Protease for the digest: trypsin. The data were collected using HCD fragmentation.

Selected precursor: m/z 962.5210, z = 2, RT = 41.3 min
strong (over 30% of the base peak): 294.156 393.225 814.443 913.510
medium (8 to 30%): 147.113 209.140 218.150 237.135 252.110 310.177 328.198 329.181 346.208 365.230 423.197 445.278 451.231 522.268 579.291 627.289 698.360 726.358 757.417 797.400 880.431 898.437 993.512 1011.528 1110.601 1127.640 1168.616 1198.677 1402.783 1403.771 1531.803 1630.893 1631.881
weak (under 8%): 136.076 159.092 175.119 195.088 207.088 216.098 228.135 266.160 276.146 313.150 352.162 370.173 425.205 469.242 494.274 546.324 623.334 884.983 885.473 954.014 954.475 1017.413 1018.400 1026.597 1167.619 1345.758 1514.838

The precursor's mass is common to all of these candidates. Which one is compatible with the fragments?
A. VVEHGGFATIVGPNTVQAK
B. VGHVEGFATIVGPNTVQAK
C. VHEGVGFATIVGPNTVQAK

Best fit: B

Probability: 99%
Fragment assignments: 294.156 b3; 814.443 y8; 393.225 b4; 913.510 y9; 522.268 b5; 726.358 b7; 1531.803 y15; 757.417 y7; 1198.677 y12; 1110.601 b11; 797.400 b8; 365.230 a4; 346.208 y3; 579.291 b6; 1402.783 y14; 1011.528 b10; 1127.640 y11; 329.181 y3-NH3; 898.437 b9; 993.512 b10-H2O; 880.431 b9-H2O; 423.197 internal-GHVE; 147.113 y1; 698.360 a7; 328.198 y3-H2O; 237.135 internal-HV; 218.150 y2; 1630.893 y16; 445.278 y4; 209.140 internal-HV-CO; 1026.597 y10; 494.274 a5; 1345.758 y13; 276.146 b3-H2O; 195.088 internal-GH; 370.173 internal-GPNT; 954.014 parent-NH3++; 228.135 internal-VQ; 546.324 y5; 1167.619 b12; 216.098 internal-NT; 313.150 internal-PNT; 266.160 a3